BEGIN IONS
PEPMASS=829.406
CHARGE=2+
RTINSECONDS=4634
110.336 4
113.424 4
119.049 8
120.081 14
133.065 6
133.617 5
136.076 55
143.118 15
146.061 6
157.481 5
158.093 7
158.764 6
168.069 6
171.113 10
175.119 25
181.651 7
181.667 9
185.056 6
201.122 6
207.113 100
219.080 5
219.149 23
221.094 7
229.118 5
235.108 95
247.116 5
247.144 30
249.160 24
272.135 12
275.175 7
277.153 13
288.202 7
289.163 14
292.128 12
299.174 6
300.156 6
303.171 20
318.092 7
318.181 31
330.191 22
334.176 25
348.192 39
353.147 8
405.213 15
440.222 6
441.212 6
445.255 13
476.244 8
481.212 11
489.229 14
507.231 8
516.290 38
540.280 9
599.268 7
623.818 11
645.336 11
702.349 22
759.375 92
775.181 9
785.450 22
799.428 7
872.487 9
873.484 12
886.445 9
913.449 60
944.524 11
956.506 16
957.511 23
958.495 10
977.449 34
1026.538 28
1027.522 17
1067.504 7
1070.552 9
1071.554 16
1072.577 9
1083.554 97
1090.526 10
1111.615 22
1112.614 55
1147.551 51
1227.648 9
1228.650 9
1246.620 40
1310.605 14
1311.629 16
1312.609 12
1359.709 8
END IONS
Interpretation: AYLYGLM[Oxidation]AGGEAGVNR
Probability: 99%
Other possibilities: none found
Calculated monoisotopic mass: 1656.7930 Da; Intensity explained: 55%; Backbone bonds with an ion: 12 of 15; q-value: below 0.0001; Neutral mass: 1656.797 Da; Stretches of unproven order: A1-Y2, M7-A8, G13-V14
Fragment matches:
- y1, 175.12
- y2, 289.16
- y4, 445.26
- y5, 516.29
- y6, 645.34
- y7, 702.35
- y8, 759.38
- y10, 977.45
- y10++, 489.23
- y11, 1090.53
- y12, 1147.55
- y13, 1310.61
- b2, 235.11
- b3, 348.19
- y1-NH3, 158.09
- y2-NH3, 272.14
- y10-CH4SO, 913.45
- y11-CH4SO, 1026.54
- y12-CH4SO, 1083.55
- y13-CH4SO, 1246.62
- y14-CH4SO, 1359.71
- a2, 207.11
- internal-LYG, 334.18
- internal-YGLM[Oxidation], 481.21
- imm Y, 136.08
Probable second peptide in the scan: FVAVEPAASPVLSGGQK, charge 2, m/z 828.95; its peaks: b2 247.14, b3 318.18, y5 476.24, y8 785.45, y9 872.49, y12 1111.62

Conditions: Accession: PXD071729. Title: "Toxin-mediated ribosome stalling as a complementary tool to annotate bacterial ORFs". Organism of origin: Mycobacterium tuberculosis H37Rv. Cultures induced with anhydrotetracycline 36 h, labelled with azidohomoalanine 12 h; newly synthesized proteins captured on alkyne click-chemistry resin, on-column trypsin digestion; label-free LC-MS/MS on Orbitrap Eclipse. The protease used was trypsin. Measured on Orbitrap Eclipse.